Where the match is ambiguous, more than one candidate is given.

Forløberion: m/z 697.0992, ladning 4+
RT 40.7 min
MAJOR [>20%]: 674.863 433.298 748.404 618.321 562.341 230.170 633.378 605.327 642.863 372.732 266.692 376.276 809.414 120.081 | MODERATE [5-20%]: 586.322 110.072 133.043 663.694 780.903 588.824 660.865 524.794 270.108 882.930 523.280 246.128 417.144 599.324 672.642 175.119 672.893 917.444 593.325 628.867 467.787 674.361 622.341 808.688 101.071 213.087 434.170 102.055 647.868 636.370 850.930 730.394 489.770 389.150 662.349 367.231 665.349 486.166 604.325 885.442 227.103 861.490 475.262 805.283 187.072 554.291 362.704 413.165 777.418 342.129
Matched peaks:
376.276 y(1) +K(tmt)
433.298 y(2) +G
562.341 y(3) +E
633.378 y(4) +A
748.404 y(5) +D
861.490 y(6) +I
489.770 b(4)++
554.291 b(5)++ +E
618.321 b(6)++ +Q
674.863 b(7)++ +I
780.903 b(9)++ +PD
809.414 b(10)++ +G
882.930 b(11)++ +M(ox)
730.394 y(5)-H2O
187.072 int(DA)
213.087 int(PD)
270.108 int(PDG)
389.150 int(C(cam)ID)
417.144 int(PDGM(ox))
101.071 imm. Q
102.055 imm. E
133.043 imm. C(cam)
230.170 whole tag
Candidate sequences:
- (tmt)-M(ox)EK(tmt)DEQIPDGM(ox)C(cam)IDAEGK(tmt), probability 0.99
Chemical formula: C107[13C]12H196N25[15N]3O41S3; Calculated mass: 2784.3589 Da; Intensity explained: 55%; Organism: Mus musculus; Observed mass: 2784.368 Da

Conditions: Sample from Mus musculus. The study maps protein phosphorylation in mouse liver at day 5 after partial hepatectomy, the termination phase of liver regeneration. It compares this with control liver. Samples were TMT-labelled and pooled, fractionated by high-pH reverse-phase chromatography, and phosphopeptides were enriched before LC-MS/MS. Liver lysed in 8 M urea, reduced, alkylated and trypsin-digested. Peptides TMT-labelled and pooled, fractionated by high-pH reverse-phase HPLC into 12 fractions, IMAC phosphopeptide enrichment, then LC-MS/MS on a Q Exactive Plus. The sample: material: liver; extract: phosphopeptides (IMAC enrichment). Peptides were produced with trypsin as the protease. Spectra were recorded on Q Exactive Plus using HCD fragmentation.